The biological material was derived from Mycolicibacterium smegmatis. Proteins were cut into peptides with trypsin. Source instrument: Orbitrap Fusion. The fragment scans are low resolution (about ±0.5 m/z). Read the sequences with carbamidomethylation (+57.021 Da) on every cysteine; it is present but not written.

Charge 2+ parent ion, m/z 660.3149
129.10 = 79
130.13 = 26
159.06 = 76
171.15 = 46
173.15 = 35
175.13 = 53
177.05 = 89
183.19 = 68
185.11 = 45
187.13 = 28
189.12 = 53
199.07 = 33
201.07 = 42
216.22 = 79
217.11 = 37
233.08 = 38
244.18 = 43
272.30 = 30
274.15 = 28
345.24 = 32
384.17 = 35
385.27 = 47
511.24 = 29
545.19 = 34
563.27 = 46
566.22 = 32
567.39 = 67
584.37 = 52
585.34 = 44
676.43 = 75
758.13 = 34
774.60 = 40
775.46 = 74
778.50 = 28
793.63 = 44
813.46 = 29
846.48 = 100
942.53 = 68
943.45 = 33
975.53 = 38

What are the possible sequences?
#1 GADTEAVLRDWS | 0.99

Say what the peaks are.
563.27 is y4 | 676.43 is y5 +L | 775.46 is y6 +V | 846.48 is y7 +A | 975.53 is y8 +E | 129.10 is b2 +GA | 244.18 is b3 +D | 345.24 is b4 +T | 545.19 is b6 +EA | 274.15 is y2-H2O | 216.22 is a3 | 159.06 is imm(W)